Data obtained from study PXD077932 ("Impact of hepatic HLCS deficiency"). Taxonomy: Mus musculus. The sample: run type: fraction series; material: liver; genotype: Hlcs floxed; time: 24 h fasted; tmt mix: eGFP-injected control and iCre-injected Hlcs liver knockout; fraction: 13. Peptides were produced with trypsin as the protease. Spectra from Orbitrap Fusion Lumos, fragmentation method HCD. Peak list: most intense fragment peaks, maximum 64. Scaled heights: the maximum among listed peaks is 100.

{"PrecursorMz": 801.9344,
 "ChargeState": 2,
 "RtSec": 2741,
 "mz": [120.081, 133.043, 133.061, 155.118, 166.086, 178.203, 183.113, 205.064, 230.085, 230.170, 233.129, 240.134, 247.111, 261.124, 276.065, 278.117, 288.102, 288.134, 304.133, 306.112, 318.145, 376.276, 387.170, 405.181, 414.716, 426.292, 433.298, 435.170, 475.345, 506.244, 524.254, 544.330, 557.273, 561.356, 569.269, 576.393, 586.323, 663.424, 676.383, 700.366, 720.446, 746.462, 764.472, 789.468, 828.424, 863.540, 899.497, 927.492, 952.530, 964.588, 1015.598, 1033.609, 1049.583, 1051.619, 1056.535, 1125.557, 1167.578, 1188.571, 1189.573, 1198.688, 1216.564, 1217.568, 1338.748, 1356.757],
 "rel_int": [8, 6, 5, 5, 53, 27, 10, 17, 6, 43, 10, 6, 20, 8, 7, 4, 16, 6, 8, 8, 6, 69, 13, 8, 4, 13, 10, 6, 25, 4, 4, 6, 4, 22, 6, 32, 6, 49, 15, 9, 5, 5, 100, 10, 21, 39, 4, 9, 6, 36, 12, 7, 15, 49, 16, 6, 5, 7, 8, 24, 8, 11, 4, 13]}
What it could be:
- VM(+15.99)GTFSTVTSTVK(+229.16) (confident, 99%)
Theoretical neutral mass: 1601.8537 Da
Mass error: +0.3 ppm
Matched intensity: 61%
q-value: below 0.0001
From protein: Signal recognition particle receptor subunit alpha (Srpra, Q9DBG7)
Residues: 372-384
Precursor neutral mass: 1601.854 Da
Order not shown by the fragments: V1-M2
Fragment annotation:
120.081: imm. F
183.113: b2-CH4SO
205.064: internal-M(+15.99)G
230.170: cleaved tag
240.134: b3-CH4SO
247.111: b2
288.102: internal-M(+15.99)GT-H2O
304.133: b3
306.112: internal-M(+15.99)GT
376.276: y1
387.170: b4-H2O
405.181: b4
475.345: y2
576.393: y3
663.424: y4
746.462: y5-H2O
764.472: y5
863.540: y6
964.588: y7
1033.609: y8-H2O
1051.619: y8
1198.688: y9
1338.748: y11-H2O
1356.757: y11